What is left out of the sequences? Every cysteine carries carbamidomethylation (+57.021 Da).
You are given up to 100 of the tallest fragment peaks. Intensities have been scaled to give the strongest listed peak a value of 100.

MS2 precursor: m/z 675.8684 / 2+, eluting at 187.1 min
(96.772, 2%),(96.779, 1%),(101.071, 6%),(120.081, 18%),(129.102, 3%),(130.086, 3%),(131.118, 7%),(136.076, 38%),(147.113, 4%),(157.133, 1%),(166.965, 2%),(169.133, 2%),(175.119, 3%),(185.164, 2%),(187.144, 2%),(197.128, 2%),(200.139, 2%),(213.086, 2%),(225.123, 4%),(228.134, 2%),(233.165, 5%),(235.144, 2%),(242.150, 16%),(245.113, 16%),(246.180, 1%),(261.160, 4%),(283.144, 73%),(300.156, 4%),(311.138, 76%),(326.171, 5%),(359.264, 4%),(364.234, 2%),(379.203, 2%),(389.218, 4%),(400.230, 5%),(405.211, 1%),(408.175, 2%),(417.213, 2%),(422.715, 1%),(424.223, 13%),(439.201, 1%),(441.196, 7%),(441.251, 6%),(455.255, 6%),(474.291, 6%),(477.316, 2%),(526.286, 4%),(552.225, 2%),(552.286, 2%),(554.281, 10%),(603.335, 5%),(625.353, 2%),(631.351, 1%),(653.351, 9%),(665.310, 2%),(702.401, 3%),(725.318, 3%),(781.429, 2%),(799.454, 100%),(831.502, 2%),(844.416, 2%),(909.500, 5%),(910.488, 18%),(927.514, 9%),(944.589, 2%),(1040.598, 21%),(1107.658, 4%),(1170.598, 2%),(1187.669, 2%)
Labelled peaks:
mz,ion
101.071,imm Q
120.081,imm F
129.102,y1-H2O
130.086,y1-NH3
136.076,imm Y
147.113,y1
169.133,internal-PV-CO
197.128,internal-PV
233.165,internal-FL-CO
242.150,internal-LQ
246.180,y2
261.160,internal-FL
283.144,a2
311.138,b2
326.171,internal-PVE
359.264,y3
389.218,internal-FLQ
400.230,y7++
424.223,b3
441.196,internal-PVED
455.255,y8-H2O++
474.291,y4
552.286,b4
554.281,internal-PVEDL
603.335,y5
653.351,internal-PVEDLV
702.401,y6
799.454,y7
909.500,y8-H2O
910.488,y8-NH3
927.514,y8
1040.598,y9
1187.669,y10
Best hit: YFLQPVEDLVK (very high, 99%)
Calculated monoisotopic mass: 1349.7231 Da | Bonds covered: 10 of 10 | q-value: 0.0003 | Stretches of unproven order: none

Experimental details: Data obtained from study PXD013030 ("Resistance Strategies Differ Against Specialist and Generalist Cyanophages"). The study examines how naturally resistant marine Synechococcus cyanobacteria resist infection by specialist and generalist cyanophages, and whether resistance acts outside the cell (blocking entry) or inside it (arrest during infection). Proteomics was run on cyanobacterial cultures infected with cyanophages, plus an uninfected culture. Experimental condition: organism: Synechococcus; treatment: cyanophage infection. The digest was prepared with trypsin. Note that the data were acquired on Q Exactive with HCD fragmentation.